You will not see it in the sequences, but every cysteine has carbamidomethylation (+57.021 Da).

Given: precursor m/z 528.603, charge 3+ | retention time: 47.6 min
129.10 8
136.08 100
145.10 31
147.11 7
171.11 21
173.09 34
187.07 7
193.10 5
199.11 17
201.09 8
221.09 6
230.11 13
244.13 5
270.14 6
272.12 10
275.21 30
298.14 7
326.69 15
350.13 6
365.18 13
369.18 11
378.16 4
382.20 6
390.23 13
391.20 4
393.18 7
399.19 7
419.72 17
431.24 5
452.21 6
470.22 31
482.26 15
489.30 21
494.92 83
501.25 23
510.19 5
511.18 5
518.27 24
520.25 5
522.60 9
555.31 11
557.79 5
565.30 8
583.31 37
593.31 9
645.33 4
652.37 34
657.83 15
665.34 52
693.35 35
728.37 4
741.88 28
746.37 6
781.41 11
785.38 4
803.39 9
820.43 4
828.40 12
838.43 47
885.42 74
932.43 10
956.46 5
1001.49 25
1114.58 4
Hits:
1. TPAEAIYGEYVDKK - near certain, 99%
PTMs: none
Cleavages seen: 13 of 13
Protein match: Small ribosomal subunit protein uS17A (rps1101, P0CT73)
Organism: Schizosaccharomyces pombe
Measured neutral mass: 1582.787 Da
Peaks accounted for: 129.10 y1-H2O, 136.08 Y immonium, 147.11 y1, 171.11 a2, 173.09 int(AE-CO), 187.07 int(GE), 193.10 int(YG-CO), 199.11 b2, 201.09 int(AE), 221.09 int(YG), 244.13 int(DK), 270.14 b3, 272.12 int(AEA), 275.21 y2, 298.14 int(PAE), 326.69 y5^2, 350.13 int(YGE), 369.18 int(PAEA), 378.16 int(YVD), 382.20 y6-H2O^2, 390.23 y3, 399.19 b4, 419.72 y7^2, 452.21 b5-H2O, 470.22 b5, 482.26 int(PAEAI), 489.30 y4, 494.92 y13^3, 501.25 y8^2, 522.60 parent-H2O^3, 555.31 a6, 557.79 y9^2, 565.30 b6-H2O, 583.31 b6, 593.31 y10^2, 645.33 int(PAEAIY), 652.37 y5, 657.83 y11^2, 693.35 y12^2, 728.37 b7-H2O, 741.88 y13^2, 746.37 b7, 781.41 y6, 785.38 b8-H2O, 803.39 b8, 820.43 y7-H2O, 838.43 y7, 932.43 b9, 1001.49 y8, 1114.58 y9

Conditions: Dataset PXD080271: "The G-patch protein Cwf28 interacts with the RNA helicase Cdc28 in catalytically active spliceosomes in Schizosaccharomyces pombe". The sample comes from Schizosaccharomyces pombe. Experimental condition: strain: h- cwf28-TAP::KanMX4; genotype: Cwf28 C-terminally TAP-tagged; material: tandem affinity purification eluate from cells; treatment: bait: Cwf28-TAP; medium: YE + 5S, 32 °C; extract: tandem affinity purification, tryptic digest. The digest was prepared with trypsin. The instrument was LTQ Orbitrap Elite, and the fragmentation method was HCD.